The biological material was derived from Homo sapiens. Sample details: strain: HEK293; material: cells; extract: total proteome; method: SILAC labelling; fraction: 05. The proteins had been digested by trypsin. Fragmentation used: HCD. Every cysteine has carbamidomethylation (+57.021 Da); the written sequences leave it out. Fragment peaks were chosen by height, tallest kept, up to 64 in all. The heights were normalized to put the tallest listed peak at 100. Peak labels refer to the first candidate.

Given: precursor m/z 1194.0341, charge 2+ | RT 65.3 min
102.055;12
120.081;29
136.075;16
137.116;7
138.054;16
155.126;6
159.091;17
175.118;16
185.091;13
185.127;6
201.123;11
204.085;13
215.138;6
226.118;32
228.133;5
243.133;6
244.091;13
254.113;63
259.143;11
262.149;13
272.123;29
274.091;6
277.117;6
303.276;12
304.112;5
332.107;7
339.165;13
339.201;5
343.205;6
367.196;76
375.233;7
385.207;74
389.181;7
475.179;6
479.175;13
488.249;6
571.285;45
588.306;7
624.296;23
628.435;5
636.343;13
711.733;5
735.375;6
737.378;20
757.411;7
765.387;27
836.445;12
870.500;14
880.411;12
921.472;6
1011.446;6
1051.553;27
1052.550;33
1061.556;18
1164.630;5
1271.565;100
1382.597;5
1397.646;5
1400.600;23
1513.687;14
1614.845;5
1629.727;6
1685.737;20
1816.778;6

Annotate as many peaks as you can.
102.06 (E immonium) | 120.08 (F immonium) | 136.08 (Y immonium) | 159.09 (W immonium) | 175.12 (y1) | 185.09 (b2) | 201.12 (int SL) | 215.14 (int LE-CO) | 243.13 (int LE) | 244.09 (int EN) | 254.11 (b3-H2O) | 262.15 (y2) | 272.12 (b3) | 367.20 (b4-H2O) | 375.23 (y3) | 385.21 (b4) | 571.29 (b5) | 636.34 (y5) | 765.39 (y6) | 880.41 (y7) | 1011.45 (y8) | 1271.57 (y10) | 1382.60 (y11-H2O) | 1400.60 (y11) | 1513.69 (y12) | 1685.74 (y14) | 1816.78 (y15)

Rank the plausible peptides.
[Acetyl]-AASLWMGDLEPYMDENFISR
Reliability: very strong, 99%
Could also be: none in contention

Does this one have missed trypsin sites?
None.

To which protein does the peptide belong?
tRNA selenocysteine 1-associated protein 1 (TRNAU1AP, Q9NX07), residues 2 to 21.

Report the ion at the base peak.
m/z 1271.565 is identified as y10, representing the last 10 residues (PYMDENFISR), charge 1+.

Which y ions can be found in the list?
y1, y2, y3, y5, y6, y7, y8, y10, y11, y12, y14 and y15.